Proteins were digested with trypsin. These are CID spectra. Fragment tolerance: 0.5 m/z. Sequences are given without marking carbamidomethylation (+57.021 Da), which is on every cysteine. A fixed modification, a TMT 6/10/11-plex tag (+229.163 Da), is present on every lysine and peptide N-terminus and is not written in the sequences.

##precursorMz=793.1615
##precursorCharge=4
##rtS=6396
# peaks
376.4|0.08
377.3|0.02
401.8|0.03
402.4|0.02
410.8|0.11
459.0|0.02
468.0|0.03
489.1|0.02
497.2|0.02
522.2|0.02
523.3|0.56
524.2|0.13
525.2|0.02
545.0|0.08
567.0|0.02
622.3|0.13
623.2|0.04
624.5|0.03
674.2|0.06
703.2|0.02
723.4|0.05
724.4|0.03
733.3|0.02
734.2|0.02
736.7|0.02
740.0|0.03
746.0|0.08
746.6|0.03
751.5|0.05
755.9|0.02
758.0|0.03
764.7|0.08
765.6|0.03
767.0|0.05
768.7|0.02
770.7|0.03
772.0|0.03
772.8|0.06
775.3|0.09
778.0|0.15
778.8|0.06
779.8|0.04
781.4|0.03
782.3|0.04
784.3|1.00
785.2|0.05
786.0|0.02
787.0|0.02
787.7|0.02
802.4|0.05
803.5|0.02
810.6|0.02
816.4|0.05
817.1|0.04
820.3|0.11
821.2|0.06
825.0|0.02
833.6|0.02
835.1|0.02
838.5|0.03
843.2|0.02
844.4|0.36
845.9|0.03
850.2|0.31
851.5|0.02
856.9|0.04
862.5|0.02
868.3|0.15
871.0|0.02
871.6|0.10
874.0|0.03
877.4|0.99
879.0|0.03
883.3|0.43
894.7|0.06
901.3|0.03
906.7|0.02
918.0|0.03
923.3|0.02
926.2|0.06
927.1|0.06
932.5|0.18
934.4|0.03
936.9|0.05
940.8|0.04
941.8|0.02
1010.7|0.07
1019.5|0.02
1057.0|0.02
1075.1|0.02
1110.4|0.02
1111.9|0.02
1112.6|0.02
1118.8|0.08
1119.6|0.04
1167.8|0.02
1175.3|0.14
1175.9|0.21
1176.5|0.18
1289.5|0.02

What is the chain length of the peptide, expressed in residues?
Length: 23 residues.

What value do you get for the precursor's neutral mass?
Mass (neutral) 3168.617 Da, computed as (m/z − 1.00728) × 4.

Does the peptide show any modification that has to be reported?
No, none to report.

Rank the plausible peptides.
  ALYDEESTIIHHYAFSENPTVFK (confidence 0.99)

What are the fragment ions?
y1+	376.4
y1+ iso1	377.3
y5++	410.8
y2+	523.3
y2+ iso1	524.2
y3+	622.3
y3+ iso1	623.2
y4+	723.4
y4+ iso1	724.4
y5-H2O+	802.4
y5-H2O+ iso1	803.5
y5+ or b12++	820.3
b20+++	850.2
b21+++	883.3
b6-H2O+ or b22+++	932.5
y6+	934.4
b17++	1118.8
y18++	1175.3
b18++	1175.9

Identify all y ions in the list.
y1, y2, y3, y4, y5, y6 and y18.

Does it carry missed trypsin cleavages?
None.